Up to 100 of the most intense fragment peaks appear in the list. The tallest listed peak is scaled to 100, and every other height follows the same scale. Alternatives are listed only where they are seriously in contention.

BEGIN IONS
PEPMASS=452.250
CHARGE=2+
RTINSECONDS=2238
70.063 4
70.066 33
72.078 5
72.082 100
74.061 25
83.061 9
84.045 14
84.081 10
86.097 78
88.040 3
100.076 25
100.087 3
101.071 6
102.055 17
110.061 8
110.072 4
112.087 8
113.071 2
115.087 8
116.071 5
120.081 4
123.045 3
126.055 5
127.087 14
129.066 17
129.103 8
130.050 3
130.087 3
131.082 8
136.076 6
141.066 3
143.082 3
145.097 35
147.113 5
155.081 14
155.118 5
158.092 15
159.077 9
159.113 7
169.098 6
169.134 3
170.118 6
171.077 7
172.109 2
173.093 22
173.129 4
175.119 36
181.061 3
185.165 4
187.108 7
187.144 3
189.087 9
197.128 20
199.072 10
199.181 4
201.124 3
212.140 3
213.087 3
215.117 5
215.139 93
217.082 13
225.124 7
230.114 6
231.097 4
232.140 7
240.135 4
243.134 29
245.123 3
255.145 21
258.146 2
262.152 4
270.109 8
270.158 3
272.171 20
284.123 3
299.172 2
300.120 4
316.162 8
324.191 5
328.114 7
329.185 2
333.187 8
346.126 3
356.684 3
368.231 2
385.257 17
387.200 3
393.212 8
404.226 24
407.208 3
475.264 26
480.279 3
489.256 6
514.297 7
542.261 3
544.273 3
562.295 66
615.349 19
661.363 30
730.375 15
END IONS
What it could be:
#1 EIVSAATGR 0.99
Modifications: none
Elemental formula: C37H66N12O14
Monoisotopic mass: 902.4821 Da
Intensity explained: 56%
Bond coverage: 7 of 8
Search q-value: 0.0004
From protein: Beta-lactamase (MSMEG_6575, A0R6J9)
Residues: 195-203
Organism: Mycolicibacterium smegmatis
Assignments: {"175.119": "y1", "232.140": "y2", "333.187": "y3", "404.226": "y4", "475.264": "y5", "562.295": "y6", "661.363": "y7", "243.134": "b2", "158.092": "y1-NH3", "215.117": "y2-NH3", "316.162": "y3-NH3", "387.200": "y4-NH3", "225.124": "b2-H2O", "324.191": "b3-H2O", "102.055": "a1", "215.139": "a2", "115.087": "internal-AA-CO", "131.082": "internal-SA-CO", "141.066": "internal-SA-H2O", "143.082": "internal-AA", "159.077": "internal-SA", "159.113": "internal-VS-CO", "169.098": "internal-VS-H2O", "187.108": "internal-VS", "230.114": "internal-SAA", "240.135": "internal-VSA-H2O", "258.146": "internal-VSA", "329.185": "internal-VSAA", "72.082": "imm. V", "74.061": "imm. T", "84.045": "imm. E-H2O", "86.097": "imm. L/I", "112.087": "imm. R-NH3"}
Further peaks fit a co-eluting peptide: ATDTELPR, charge 2, m/z 451.73; its peaks: b2 173.093, y2 272.171, y3 385.257, y4 514.297, y5 615.349, y6 730.375

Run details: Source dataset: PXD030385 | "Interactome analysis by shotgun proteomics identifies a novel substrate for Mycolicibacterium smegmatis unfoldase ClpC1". Sample origin: Mycolicibacterium smegmatis MC2 155. Sample details: strain: MC2155; treatment: anti-FLAG co-immunoprecipitation. Protease used: trypsin. Instrument: Q Exactive.